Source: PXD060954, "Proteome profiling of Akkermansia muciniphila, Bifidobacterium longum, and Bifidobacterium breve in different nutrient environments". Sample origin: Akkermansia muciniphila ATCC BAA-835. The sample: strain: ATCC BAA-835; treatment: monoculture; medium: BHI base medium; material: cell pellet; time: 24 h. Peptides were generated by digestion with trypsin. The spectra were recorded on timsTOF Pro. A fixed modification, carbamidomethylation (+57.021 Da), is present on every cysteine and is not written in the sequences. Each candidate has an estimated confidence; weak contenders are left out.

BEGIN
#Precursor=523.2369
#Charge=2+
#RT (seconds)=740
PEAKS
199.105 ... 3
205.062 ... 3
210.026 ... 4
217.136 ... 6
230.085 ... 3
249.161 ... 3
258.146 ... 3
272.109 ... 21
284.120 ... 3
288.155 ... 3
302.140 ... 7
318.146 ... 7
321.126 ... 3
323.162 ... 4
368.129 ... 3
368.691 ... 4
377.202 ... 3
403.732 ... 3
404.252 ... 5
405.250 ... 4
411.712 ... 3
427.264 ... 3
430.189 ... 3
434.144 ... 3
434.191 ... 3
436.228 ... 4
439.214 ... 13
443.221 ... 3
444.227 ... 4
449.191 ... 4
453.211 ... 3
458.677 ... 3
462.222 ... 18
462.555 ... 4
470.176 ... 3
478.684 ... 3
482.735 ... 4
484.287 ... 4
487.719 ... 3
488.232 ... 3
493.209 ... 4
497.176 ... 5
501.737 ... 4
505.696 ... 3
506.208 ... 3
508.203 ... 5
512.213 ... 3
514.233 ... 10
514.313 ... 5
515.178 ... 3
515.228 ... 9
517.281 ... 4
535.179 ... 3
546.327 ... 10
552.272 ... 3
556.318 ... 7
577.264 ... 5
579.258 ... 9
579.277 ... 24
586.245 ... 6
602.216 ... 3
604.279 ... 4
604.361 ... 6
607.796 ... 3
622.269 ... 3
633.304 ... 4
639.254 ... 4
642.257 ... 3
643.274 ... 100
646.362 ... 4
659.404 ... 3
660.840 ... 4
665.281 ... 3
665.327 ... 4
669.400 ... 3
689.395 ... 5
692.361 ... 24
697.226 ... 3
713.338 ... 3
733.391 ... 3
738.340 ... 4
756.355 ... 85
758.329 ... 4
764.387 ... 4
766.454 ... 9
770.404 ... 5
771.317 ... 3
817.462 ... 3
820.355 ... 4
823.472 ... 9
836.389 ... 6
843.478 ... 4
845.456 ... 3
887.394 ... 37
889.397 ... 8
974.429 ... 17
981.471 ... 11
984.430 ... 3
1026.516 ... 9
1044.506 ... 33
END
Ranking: {"ASMLGM[+15.9949]YEK": 0.99}
Elemental formula: C44H72N10O15S2
Precursor mass error: -2.6 ppm
Intensity explained: 47%
Source protein: Uncharacterized protein (Amuc_0513, B2UNY1)
Precursor neutral mass: 1044.459 Da
Fragment assignments: 439.214 is y3, 586.245 is y4, 643.274 is y5, 756.355 is y6, 887.394 is y7, 974.429 is y8, 487.719 is y8^2, 258.146 is y2-H2O, 579.277 is y5-CH4SO, 692.361 is y6-CH4SO, 738.340 is y6-H2O, 272.109 is b3-H2O, 514.233 is parent-H2O^2, 318.146 is int(LGM[+15.9949])